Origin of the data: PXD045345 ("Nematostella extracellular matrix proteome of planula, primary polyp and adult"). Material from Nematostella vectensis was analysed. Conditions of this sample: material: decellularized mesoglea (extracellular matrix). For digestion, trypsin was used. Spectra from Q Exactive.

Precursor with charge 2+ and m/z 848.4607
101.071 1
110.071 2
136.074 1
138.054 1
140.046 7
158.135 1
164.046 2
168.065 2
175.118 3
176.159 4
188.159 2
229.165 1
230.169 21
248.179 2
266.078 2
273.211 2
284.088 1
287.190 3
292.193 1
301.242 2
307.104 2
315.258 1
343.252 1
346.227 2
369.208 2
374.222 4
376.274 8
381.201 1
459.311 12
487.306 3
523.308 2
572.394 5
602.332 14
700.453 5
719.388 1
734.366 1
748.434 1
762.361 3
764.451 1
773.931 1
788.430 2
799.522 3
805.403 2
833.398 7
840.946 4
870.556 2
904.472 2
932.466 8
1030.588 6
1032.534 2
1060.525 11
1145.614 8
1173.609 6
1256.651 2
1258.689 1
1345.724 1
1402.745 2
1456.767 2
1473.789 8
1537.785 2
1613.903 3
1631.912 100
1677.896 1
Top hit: (tmt)-GSIDC(cam)AVQIM(ox)K(tmt)
How sure: 0.99
Modified residues: a TMT 6/10/11-plex tag on the N-terminus, carbamidomethylation on C5, oxidation on M10 and a TMT 6/10/11-plex tag on K11
Chemical formula: C66[13C]8H128N16[15N]2O22S2
Monoisotopic mass: 1694.9101 Da
Explained intensity: 46%
Bond coverage: 10 of 10
Ion assignments: 376.274 -> y1 +K(tmt), 523.308 -> y2 +M(ox), 764.451 -> y4 +QI, 287.190 -> b1 +(tmt)-G, 374.222 -> b2 +S, 487.306 -> b3 +I, 602.332 -> b4 +D, 762.361 -> b5 +C(cam), 833.398 -> b6 +A, 932.466 -> b7 +V, 1060.525 -> b8 +Q, 1173.609 -> b9 +I, 572.394 -> y3-CH4SO, 700.453 -> y4-CH4SO, 799.522 -> y5-CH4SO, 870.556 -> y6-CH4SO, 1030.588 -> y7-CH4SO, 1258.689 -> y9-CH4SO, 1345.724 -> y10-CH4SO, 1256.651 -> b10-CH4SO, 346.227 -> a2, 459.311 -> a3, 734.366 -> a5, 805.403 -> a6, 904.472 -> a7, 1032.534 -> a8, 1145.614 -> a9, 101.071 -> imm. Q, 230.169 -> whole tag